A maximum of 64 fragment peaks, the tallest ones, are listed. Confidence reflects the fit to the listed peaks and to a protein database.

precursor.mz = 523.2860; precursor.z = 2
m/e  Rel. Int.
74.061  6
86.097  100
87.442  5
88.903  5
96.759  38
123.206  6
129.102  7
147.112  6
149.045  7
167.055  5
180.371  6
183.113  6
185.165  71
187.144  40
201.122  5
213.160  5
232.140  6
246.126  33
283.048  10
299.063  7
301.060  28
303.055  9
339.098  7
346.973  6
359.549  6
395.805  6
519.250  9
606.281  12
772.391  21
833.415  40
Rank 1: LVGGLSSAEGR - high, 90%
Modified residues: none | Calculated mass: 1044.5564 Da | Mass error: +1.0 ppm | Intensity explained: 49% | Backbone bonds with an ion: 4 of 10 | Protein match: Sortilin-related receptor (TRIADDRAFT_62104, B3SCU9) | Measured neutral mass: 1044.557 Da | Residues whose order the peaks leave open: L1-V2, G3-L5, S7-E9, G10-R11
Assigned peaks: 86.097 -> imm L/I, 183.113 -> int(LS-H2O), 185.165 -> a2, 201.122 -> int(LS), 213.160 -> b2, 232.140 -> y2, 519.250 -> y5, 606.281 -> y6, 833.415 -> y9

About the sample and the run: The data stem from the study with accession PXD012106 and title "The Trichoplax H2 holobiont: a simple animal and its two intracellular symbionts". The material is from Trichoplax sp. H2. Sample conditions: material: whole animals. Digestion of the proteins employed trypsin. Note that the data were acquired on Q Exactive with HCD fragmentation.